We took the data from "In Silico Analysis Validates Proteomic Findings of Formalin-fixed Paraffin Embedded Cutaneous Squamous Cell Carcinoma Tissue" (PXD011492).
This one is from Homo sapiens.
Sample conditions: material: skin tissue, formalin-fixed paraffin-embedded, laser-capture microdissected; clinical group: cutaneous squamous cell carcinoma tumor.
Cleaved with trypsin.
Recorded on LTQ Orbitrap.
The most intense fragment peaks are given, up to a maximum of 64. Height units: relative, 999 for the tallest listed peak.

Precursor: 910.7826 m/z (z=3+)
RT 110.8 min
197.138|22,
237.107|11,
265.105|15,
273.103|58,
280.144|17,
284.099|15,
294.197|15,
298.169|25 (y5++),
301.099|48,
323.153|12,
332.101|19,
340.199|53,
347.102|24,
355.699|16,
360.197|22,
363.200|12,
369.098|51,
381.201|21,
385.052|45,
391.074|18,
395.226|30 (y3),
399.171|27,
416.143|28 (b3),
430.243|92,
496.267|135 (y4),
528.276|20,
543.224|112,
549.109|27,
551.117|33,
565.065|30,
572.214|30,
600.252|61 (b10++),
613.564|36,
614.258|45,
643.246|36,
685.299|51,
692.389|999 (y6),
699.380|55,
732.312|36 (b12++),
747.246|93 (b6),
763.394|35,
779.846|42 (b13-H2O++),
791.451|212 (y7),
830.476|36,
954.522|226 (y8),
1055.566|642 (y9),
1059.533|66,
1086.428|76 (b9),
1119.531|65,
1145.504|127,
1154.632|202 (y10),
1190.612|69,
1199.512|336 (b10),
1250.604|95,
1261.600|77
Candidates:
* [Carbamidomethyl]-NEDEDSPNKLYTLVTYVPVTTFK, 0.50
* NE[Carbamidomethyl]DEDSPNKLYTLVTYVPVTTFK, 0.10
Same sequence; the site is what is uncertain.
Observed mass: 2729.326 Da